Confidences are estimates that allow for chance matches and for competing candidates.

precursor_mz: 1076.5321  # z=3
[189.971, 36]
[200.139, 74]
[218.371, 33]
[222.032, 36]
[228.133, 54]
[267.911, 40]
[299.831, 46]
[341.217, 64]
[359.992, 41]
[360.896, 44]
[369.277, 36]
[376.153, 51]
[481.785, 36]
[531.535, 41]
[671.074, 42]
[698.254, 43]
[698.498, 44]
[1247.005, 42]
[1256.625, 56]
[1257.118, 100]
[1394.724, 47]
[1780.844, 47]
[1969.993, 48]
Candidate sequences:
1. NLIM[+15.9949]DIPSVMGFLGVDDNPTPLRPDEVEK: 0.50
2. NLIMDIPSVM[+15.9949]GFLGVDDNPTPLRPDEVEK: 0.10
Same sequence; the site is what is uncertain.
Observed mass: 3226.574 Da
Fragment annotation (best match): {"a2": 200.139, "b2": 228.133, "b3": 341.217, "int(IM[+15.9949]D)": 376.153, "b23^2": 1256.625, "b23^2 13C": 1257.118, "y12": 1394.724, "y16": 1780.844}

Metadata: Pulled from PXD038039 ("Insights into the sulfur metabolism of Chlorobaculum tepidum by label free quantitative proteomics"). Derived from Chlorobaculum tepidum TLS. Sample conditions: material: whole cell lysate; time: 40 hours post incubation. The proteins were cleaved with trypsin. Fragmentation method: HCD.